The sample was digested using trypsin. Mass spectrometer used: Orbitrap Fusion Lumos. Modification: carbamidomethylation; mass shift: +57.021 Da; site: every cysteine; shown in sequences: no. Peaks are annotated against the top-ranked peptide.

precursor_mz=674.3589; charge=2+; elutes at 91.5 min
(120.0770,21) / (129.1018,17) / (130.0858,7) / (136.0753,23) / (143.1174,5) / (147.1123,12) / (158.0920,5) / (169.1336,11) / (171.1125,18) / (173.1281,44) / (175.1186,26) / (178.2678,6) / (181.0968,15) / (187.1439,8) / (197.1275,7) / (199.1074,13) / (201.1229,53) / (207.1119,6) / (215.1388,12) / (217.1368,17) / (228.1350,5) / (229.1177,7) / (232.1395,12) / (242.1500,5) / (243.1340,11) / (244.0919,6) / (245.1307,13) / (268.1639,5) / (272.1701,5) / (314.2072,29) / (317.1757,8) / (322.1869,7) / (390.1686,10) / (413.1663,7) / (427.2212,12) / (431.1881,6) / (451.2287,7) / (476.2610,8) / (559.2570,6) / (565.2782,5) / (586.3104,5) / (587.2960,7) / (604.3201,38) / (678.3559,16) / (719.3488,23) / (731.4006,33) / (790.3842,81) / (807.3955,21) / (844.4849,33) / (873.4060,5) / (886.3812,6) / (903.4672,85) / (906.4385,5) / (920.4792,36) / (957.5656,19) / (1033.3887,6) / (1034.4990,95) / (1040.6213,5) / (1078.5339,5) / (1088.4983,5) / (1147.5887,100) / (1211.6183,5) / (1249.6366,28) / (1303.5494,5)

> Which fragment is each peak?
* 143.1174 = int IG-28
* 158.0920 = y1-17
* 171.1125 = int IG
* 173.1281 = a2
* 175.1186 = y1
* 201.1229 = b2
* 217.1368 = int LM-28
* 232.1395 = y2
* 244.0919 = int DQ
* 245.1307 = int LM
* 314.2072 = b3
* 476.2610 = y4
* 587.2960 = y5-17
* 604.3201 = y5
* 719.3488 = y6
* 790.3842 = y7
* 903.4672 = y8
* 1034.4990 = y9
* 1147.5887 = y10

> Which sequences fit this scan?
1) TVLMLADQMIGR, probability 99%

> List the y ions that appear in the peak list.
y1, y2, y4, y5, y6, y7, y8, y9 and y10.

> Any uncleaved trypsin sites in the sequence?
No missed cleavages.

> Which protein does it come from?
non-specific serine/threonine protein kinase (g.37404, A0A1B6FCP5, Cuerna arida), residues 115 to 126 (not unique: other genes encoding it, 2).

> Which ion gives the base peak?
That's y10 at m/z 1147.5887, in other words the last 10 residues (LMLADQMIGR), charge 1+.